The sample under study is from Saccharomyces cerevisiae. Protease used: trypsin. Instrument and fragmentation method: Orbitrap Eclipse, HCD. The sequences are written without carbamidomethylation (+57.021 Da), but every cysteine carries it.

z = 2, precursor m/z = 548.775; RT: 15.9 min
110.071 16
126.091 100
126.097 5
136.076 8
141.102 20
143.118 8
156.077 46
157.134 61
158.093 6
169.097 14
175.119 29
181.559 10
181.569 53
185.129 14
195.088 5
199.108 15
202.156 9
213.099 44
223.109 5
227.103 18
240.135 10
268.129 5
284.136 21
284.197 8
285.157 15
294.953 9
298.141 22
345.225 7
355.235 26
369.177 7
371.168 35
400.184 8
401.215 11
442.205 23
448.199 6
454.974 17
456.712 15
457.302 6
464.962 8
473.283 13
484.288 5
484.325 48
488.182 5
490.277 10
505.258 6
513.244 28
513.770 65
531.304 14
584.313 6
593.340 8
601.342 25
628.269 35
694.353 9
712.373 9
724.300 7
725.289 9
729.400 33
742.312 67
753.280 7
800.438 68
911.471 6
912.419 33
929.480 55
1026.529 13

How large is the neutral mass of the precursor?
(m/z − 1.00728) × 2 = 1095.535 Da.

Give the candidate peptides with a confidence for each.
{"ALK(ac)NDAASAGH": 0.99}

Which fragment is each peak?
110.07 = immonium H; 126.09 = immonium K(ac)-NH3; 143.12 = immonium K(ac); 156.08 = y1; 157.13 = a2; 185.13 = b2; 195.09 = y2-H2O; 213.10 = y2; 284.14 = y3; 355.24 = b3; 371.17 = y4; 400.18 = int(K(ac)ND); 442.21 = y5; 448.20 = y9-NH3^2+; 456.71 = y9^2+; 513.24 = y6; 628.27 = y7; 724.30 = y8-H2O; 725.29 = y8-NH3; 742.31 = y8; 912.42 = y9

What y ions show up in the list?
y1, y2, y3, y4, y5, y6, y7, y8 and y9.

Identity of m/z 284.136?
The signal at m/z 284.136 is annotated y3: the last 3 residues (AGH), charge 1+.

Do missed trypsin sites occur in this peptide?
No missed cleavages.

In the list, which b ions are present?
b2 and b3.